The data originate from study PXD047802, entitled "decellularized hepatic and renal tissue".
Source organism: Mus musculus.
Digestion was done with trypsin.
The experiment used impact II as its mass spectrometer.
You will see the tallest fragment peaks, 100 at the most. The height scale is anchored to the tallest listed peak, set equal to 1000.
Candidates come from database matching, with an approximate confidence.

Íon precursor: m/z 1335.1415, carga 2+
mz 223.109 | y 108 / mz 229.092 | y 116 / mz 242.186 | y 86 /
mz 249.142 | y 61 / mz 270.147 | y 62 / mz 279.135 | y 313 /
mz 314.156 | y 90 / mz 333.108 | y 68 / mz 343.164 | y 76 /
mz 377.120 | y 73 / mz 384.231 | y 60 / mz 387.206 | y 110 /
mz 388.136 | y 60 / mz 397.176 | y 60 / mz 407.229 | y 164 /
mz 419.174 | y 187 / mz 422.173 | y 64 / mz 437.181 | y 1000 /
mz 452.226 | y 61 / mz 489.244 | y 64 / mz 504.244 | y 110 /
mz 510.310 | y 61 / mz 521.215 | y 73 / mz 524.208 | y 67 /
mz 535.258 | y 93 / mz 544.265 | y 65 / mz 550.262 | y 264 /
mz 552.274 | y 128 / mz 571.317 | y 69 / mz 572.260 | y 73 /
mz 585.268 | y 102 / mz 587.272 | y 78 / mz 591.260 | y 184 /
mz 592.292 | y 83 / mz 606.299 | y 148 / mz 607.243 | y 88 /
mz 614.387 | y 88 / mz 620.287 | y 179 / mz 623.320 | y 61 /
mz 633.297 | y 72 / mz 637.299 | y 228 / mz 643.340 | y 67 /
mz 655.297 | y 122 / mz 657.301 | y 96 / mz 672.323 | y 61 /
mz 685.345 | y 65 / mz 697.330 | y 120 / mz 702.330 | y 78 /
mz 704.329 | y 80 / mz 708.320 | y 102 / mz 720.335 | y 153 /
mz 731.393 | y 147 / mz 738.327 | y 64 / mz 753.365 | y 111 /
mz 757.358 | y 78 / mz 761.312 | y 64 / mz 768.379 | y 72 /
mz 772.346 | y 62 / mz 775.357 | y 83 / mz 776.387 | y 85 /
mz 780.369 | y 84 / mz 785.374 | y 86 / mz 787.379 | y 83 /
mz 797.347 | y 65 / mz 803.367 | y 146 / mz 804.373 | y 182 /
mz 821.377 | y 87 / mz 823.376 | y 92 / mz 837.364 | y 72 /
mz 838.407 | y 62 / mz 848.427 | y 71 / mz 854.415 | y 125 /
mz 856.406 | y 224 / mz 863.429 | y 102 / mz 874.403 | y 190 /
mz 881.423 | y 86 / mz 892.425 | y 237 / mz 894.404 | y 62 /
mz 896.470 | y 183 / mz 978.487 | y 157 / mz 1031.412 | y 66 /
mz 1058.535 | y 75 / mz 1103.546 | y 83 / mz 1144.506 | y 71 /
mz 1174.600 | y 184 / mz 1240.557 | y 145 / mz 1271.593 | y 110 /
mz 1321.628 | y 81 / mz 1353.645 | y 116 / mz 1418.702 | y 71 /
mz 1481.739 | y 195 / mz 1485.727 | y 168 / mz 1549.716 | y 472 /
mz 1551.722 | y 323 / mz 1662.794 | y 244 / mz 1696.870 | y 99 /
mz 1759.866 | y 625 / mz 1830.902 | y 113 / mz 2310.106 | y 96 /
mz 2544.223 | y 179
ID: SYWLSTTAPLPMM(ox)PVAEEEIKPY
P(correct): 0.85
Alternatives: SYWLSTTAPLPM(ox)MPVAEEEIKPY, probability 0.10
Same sequence; the site is what is uncertain.
Mods: oxidation on M13; Calculated mass: 2668.2805 Da; Error: -4.5 ppm; Share of listed intensity explained: 40%; Bonds covered: 12 of 22; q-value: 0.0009; Protein: Collagen alpha-2(IV) chain (Col4a2, P08122); Organism: Mus musculus; Residues whose order the peaks leave open: S1-W3, P11-M12, P14-V15, A16-I20, P22-Y23
Fragment annotation, taking the likeliest candidate: y2 279.135, y3 407.229, y8 978.487, y10 1174.600, y11 1321.628, y13 1549.716, y13^2+ 775.357, y14 1662.794, y15 1759.866, y16 1830.902, b3 437.181, b4 550.262, b5 637.299, y13-64 1485.727, b3-18 419.174, b6-18 720.335, b7-18 821.377, b8-18 892.425, a2 223.109, TAP internal 270.147, EEE internal 388.136, PMM(ox)PV internal 572.260, PVAEEE internal 655.297